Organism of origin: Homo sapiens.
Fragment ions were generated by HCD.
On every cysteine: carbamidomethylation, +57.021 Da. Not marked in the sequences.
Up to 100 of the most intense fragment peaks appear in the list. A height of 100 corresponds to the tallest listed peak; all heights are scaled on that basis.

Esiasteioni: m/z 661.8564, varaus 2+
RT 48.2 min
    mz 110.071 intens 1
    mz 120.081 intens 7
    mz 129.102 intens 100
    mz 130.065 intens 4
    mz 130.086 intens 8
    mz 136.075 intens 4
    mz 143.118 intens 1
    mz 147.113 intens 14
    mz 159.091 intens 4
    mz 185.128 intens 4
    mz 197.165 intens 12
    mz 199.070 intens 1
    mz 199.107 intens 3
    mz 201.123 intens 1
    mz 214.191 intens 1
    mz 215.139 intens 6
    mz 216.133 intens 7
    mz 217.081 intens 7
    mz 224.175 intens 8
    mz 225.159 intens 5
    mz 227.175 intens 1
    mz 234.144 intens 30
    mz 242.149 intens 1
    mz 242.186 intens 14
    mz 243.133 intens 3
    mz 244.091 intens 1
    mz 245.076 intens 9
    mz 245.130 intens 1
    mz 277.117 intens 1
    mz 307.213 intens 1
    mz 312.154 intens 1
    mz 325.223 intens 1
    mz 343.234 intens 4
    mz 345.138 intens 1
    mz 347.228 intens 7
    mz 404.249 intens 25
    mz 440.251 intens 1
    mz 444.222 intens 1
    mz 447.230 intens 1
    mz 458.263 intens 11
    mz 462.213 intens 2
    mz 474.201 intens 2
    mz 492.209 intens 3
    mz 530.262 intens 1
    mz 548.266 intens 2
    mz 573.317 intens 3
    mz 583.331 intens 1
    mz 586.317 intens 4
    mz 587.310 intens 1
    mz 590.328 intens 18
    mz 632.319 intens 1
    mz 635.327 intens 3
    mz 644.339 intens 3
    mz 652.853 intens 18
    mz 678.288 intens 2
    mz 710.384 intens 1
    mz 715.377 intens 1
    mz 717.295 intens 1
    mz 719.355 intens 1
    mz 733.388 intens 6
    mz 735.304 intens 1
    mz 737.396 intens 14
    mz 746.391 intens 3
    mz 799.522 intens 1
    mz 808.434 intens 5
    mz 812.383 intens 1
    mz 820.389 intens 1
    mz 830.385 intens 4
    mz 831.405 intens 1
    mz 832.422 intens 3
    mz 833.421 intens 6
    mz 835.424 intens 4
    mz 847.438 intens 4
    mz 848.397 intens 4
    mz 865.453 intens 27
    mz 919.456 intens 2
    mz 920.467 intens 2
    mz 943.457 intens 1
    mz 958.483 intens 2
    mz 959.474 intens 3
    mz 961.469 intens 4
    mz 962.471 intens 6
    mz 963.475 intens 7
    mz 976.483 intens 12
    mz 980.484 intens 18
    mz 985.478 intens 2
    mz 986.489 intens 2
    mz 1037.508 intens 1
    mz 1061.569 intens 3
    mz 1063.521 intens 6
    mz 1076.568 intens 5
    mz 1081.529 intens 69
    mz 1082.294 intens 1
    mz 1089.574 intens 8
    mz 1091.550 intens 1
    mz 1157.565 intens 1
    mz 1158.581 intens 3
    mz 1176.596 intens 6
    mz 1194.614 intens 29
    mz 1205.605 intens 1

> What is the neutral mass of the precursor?
A neutral mass of 1321.698 Da follows from (m/z − 1.00728) × 2.

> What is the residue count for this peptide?
The peptide is 12 residues long.

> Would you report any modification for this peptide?
Modifications to report: none.

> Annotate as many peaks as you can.
147.113 is y(1); 234.144 is y(2); 347.228 is y(3); 404.249 is y(4); 590.328 is y(5); 737.396 is y(6); 808.434 is y(7); 865.453 is y(8); 980.484 is y(9); 1081.529 is y(10); 1194.614 is y(11); 242.186 is b(2); 343.234 is b(3); 458.263 is b(4); 586.317 is b(6); 733.388 is b(7); 919.456 is b(8); 976.483 is b(9); 1089.574 is b(10); 1176.596 is b(11); 129.102 is y(1)-H2O; 130.086 is y(1)-NH3; 216.133 is y(2)-H2O; 847.438 is y(8)-H2O; 962.471 is y(9)-H2O; 1063.521 is y(10)-H2O; 224.175 is b(2)-H2O; 225.159 is b(2)-NH3; 325.223 is b(3)-H2O; 440.251 is b(4)-H2O; 715.377 is b(7)-H2O; 958.483 is b(9)-H2O; 1158.581 is b(11)-H2O; 214.191 is a(2); 1061.569 is a(10); 652.853 is parent-H2O++; 199.070 is TD-H2O internal; 201.123 is LS internal; 215.139 is LT internal; 217.081 is TD internal; 244.091 is DGA internal; 345.138 is TDGA internal; 444.222 is WGLS internal; 462.213 is GAFW internal; 120.081 is imm(F); 159.091 is imm(W); 963.475 is y(9)-H2O isotope

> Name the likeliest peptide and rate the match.
KLTDGAFWGLSK, very high, 99%